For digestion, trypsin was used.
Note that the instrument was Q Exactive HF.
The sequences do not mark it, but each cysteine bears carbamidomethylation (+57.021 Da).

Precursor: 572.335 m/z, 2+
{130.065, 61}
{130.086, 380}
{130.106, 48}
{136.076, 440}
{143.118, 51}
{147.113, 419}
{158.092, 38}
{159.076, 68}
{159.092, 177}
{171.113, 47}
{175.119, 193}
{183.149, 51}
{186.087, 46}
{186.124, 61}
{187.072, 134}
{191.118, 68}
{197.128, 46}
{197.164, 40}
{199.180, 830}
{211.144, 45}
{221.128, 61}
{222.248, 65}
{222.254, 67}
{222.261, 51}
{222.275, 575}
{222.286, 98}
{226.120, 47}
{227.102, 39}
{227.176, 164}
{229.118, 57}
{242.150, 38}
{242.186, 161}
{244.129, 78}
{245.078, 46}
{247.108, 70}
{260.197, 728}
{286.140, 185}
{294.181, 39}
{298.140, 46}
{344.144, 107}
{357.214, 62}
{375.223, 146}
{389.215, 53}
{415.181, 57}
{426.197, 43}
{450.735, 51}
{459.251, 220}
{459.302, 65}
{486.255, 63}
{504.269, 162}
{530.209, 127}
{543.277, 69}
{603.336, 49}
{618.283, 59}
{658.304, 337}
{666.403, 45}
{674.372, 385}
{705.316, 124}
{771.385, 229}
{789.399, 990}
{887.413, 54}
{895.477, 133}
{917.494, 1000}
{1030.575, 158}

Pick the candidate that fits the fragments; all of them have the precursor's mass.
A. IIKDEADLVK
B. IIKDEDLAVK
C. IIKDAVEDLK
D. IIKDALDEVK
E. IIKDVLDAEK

C
Matched fragment ions of the b and y series: 7 for A, 7 for B, 11 for C, 9 for D and 7 for E.

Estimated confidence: 99%
Ions assigned:
y1 +K	147.113
y2 +L	260.197
y3 +D	375.223
y4 +E	504.269
y5 +V	603.336
y6 +A	674.372
y7 +D	789.399
y8 +K	917.494
y8++	459.251
y9 +I	1030.575
b2 +II	227.176
y1-NH3	130.086
y2-H2O	242.186
y3-H2O	357.214
y4-H2O	486.255
y7-H2O	771.385
y8-NH3++	450.735
a2	199.180
AV-CO internal	143.118
DA-CO internal	159.076
AV internal	171.113
DA internal	187.072
VE internal	229.118
KD internal	244.129
ED internal	245.078
DAV internal	286.140
VED internal	344.144
DAVE internal	415.181